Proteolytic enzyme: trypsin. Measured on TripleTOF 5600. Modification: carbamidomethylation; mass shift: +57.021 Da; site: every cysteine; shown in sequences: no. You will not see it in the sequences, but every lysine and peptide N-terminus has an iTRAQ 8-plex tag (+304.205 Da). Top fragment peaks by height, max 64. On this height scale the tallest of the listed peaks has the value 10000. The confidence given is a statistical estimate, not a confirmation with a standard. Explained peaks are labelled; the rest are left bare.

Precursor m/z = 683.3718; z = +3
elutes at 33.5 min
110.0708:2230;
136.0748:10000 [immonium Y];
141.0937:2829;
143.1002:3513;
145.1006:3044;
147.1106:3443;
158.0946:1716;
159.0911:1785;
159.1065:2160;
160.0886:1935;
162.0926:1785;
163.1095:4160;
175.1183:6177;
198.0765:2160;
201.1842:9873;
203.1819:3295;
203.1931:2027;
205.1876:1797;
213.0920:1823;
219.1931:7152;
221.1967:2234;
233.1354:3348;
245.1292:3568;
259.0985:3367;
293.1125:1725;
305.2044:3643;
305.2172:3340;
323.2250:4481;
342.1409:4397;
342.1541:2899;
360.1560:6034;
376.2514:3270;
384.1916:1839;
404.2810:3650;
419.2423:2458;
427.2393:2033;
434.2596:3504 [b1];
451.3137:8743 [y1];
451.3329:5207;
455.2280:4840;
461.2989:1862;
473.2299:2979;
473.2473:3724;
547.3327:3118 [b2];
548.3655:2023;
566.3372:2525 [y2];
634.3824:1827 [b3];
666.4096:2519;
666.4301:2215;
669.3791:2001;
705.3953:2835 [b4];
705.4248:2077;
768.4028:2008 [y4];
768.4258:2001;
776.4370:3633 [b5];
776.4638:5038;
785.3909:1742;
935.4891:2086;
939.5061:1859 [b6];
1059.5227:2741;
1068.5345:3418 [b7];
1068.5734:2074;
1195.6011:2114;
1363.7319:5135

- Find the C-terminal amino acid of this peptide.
  Lysine (K)

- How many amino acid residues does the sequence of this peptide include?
  Number of residues: 13.

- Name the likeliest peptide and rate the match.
  EISAAYEVLSDDK
Probability correct: 0.99